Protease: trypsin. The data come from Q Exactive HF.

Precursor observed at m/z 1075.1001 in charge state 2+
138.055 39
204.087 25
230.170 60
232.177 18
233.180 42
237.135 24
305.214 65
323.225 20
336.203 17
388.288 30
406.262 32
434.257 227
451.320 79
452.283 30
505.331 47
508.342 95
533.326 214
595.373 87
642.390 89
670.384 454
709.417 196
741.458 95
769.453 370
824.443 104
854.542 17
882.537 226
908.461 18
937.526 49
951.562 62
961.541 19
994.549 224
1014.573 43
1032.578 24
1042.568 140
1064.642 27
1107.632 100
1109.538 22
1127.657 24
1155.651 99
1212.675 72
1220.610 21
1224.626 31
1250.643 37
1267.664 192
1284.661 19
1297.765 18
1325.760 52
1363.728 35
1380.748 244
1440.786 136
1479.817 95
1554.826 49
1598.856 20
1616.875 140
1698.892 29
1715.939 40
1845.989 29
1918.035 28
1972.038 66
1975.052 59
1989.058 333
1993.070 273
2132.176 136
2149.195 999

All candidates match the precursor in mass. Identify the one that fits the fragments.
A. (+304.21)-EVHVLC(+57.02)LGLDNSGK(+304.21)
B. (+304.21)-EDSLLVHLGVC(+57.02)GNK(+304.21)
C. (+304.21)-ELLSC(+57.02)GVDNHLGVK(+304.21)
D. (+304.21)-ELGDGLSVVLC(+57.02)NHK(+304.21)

Candidate A: (+304.21)-EVHVLC(+57.02)LGLDNSGK(+304.21).

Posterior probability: 99%
Ion assignments:
m/z 2149.195: precursor
m/z 670.384: b3
m/z 769.453: b4
m/z 1380.748: y10
m/z 434.257: b1
m/z 882.537: b5
m/z 994.549: y7
m/z 533.326: b2
m/z 709.417: y4
m/z 1267.664: y9
m/z 1042.568: b6
m/z 1616.875: y12
m/z 1440.786: b10
m/z 824.443: y5
m/z 1107.632: y8
m/z 1155.651: b7
m/z 508.342: y2
m/z 741.458: a4
m/z 1479.817: y11
m/z 642.390: a3
m/z 595.373: y3
m/z 451.320: y1
m/z 1212.675: b8
m/z 305.214: intact tag
m/z 1325.760: b9
m/z 1554.826: b11
m/z 937.526: y6
m/z 505.331: a2
m/z 1014.573: a6
m/z 1715.939: y13
m/z 1250.643: y9-NH3
m/z 1363.728: y10-NH3
m/z 406.262: a1
m/z 1698.892: b13
m/z 237.135: int. VH
m/z 1127.657: a7
m/z 1598.856: y12-H2O
m/z 1297.765: a9
m/z 854.542: a5
m/z 336.203: int. VHV